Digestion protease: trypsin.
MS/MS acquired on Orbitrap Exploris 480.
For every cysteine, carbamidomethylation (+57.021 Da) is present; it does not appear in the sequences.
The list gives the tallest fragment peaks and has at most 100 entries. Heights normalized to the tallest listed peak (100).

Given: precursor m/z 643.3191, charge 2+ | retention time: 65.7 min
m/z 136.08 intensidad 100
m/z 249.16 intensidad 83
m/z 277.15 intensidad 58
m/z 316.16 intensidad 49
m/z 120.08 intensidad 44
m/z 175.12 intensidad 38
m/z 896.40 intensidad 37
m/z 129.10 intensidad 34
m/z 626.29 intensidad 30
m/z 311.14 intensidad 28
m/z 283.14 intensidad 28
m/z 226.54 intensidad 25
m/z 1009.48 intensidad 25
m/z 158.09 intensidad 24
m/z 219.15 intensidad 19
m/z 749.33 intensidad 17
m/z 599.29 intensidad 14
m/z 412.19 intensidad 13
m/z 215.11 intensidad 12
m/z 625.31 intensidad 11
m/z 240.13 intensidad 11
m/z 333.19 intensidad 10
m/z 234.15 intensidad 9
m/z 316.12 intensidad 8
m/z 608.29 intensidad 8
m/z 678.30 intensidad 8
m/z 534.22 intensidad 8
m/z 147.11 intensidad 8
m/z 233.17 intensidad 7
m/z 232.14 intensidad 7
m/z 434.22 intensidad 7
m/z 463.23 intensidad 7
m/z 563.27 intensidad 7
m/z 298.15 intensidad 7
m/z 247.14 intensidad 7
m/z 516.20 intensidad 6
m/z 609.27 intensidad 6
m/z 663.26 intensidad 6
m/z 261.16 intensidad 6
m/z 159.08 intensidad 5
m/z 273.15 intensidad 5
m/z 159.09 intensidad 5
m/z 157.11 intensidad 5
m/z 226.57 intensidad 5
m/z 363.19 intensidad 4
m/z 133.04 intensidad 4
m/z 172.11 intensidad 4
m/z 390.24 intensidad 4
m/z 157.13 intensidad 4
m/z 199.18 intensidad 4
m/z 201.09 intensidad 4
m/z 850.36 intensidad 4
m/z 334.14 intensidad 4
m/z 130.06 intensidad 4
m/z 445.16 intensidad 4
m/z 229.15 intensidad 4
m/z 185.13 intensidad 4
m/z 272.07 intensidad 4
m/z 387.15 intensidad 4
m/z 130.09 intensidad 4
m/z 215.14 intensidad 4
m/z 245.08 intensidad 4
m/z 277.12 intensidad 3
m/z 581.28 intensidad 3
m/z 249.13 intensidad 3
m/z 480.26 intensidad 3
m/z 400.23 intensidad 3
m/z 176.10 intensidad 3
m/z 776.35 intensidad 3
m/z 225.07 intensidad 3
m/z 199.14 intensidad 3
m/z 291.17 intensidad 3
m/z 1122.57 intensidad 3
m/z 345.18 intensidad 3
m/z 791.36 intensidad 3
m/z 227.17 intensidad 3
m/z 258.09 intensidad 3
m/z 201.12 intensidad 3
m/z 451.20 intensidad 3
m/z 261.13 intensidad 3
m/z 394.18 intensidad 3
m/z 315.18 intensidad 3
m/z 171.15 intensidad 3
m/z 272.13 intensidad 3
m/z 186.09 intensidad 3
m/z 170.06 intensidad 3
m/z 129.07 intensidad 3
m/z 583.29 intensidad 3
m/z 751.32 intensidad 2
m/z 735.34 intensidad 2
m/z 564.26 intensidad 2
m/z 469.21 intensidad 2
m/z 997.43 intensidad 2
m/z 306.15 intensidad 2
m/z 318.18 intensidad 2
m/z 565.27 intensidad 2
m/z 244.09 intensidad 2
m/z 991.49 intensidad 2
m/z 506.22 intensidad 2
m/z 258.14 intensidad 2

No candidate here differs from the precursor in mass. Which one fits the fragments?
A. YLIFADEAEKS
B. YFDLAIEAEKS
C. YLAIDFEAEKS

Best fit: A
Matched b and y ions stand at 11 for A, 6 for B and 7 for C.

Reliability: very strong
Peak labels:
234.15 → y2
363.19 → y3
434.22 → y4
563.27 → y5
678.30 → y6
749.33 → y7
896.40 → y8
1009.48 → y9
1122.57 → y10
277.15 → b2
390.24 → b3
345.18 → y3-H2O
991.49 → y9-H2O
249.16 → a2
316.12 → internal-ADE
334.14 → internal-FAD
387.15 → internal-ADEA
120.08 → F immonium
136.08 → Y immonium